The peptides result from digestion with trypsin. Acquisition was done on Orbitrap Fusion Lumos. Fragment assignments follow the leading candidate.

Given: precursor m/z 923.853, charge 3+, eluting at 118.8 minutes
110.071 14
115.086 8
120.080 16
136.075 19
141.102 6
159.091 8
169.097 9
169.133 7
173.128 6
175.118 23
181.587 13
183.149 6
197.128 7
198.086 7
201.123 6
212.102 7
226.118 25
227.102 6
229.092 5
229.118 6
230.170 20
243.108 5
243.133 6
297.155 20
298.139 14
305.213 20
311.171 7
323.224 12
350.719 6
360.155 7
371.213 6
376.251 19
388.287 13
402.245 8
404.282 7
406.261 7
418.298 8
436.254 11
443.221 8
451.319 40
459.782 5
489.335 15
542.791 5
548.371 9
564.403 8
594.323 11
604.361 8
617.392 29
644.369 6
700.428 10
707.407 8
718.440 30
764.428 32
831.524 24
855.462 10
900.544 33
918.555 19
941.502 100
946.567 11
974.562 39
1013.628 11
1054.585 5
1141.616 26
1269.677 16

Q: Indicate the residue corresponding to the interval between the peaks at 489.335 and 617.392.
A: A gap of 128.057 fits glutamine (Q), residue mass 128.059.

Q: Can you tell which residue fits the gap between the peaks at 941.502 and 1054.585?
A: Delta = 113.083; match: leucine or isoleucine (L/I) (residue mass 113.084).

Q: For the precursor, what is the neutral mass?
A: Neutral mass = 3 × (m/z − 1.00728) = 2768.537 Da.

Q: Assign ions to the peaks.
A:
* 175.12 = y1 +R
* 402.25 = y3 +NL
* 644.37 = y5 +IE
* 941.50 = y8 +PAE
* 1054.59 = y9 +I
* 1141.62 = y10 +S
* 1269.68 = y11 +Q
* 376.25 = b1 +(+304.21)-A
* 489.34 = b2 +L
* 617.39 = b3 +Q
* 718.44 = b4 +T
* 831.52 = b5 +L
* 918.56 = b6 +S
* 700.43 = b4-H2O
* 900.54 = b6-H2O
* 1013.63 = b7-H2O
* 141.10 = internal PA-CO
* 169.10 = internal PA
* 173.13 = internal LS-CO
* 201.12 = internal LS
* 229.09 = internal GGN
* 243.11 = internal NQ
* 243.13 = internal EI
* 298.14 = internal PAE
* 305.21 = cleaved tag

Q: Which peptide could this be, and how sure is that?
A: (+304.21)-ALQTLSLGGNQLQSIPAEIENLR, probability 0.99

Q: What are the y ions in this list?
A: y1, y3, y5, y8, y9, y10 and y11.

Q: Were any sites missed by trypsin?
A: It has none.

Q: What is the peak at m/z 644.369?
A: mz=644.369; ion=y5; description=the last 5 residues (IENLR), charge 1+

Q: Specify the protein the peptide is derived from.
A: Leucine-rich repeat-containing protein 58 (Lrrc58, Q3UGP9), residues 139 to 161.